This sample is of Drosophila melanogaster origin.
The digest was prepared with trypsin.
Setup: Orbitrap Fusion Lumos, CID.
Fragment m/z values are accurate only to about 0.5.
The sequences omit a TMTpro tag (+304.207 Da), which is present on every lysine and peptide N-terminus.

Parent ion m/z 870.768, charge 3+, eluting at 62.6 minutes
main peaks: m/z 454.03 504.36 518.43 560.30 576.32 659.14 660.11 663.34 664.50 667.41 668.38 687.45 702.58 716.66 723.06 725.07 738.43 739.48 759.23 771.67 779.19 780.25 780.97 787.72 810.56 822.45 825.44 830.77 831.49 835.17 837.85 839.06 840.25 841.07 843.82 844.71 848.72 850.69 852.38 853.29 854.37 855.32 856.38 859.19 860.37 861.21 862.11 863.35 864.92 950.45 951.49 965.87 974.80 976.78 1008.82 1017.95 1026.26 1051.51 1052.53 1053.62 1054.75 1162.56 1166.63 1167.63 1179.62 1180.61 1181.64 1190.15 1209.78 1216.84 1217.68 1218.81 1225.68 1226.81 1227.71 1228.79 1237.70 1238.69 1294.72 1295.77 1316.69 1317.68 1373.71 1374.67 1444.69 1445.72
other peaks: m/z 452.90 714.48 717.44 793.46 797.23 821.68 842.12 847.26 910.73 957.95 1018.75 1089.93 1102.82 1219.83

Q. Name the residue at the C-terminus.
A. Residue: arginine (R).

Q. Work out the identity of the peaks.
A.
  780.25 b12^2+
  974.80 b16^2+
  659.14 y12^2+
  1051.51 y10
  1179.62 y11
  716.66 b11^2+
  1180.61 y11 M+1
  830.77 b13^2+
  738.43 b4
  1294.72 b10
  663.34 y6
  950.45 y9
  1373.71 y13
  1374.67 y13 M+1
  1237.70 b9
  1218.81 b21^2+
  1295.77 b10 M+1
  1166.63 b8
  1238.69 b9 M+1
  723.06 y14^2+
  1444.69 y14
  687.45 y13^2+
  667.41 b3
  1445.72 y14 M+1
  504.36 b2
  951.49 y9 M+1
  664.50 y6 M+1
  1017.95 b17^2+
  739.48 b4 M+1
  1190.15 b20^2+
  576.32 y5
  1317.68 y12 M+1
  1316.69 y12
  1167.63 b8 M+1

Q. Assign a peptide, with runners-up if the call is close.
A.
1. QAYAVSELAGHQTSAESWGTGR - confident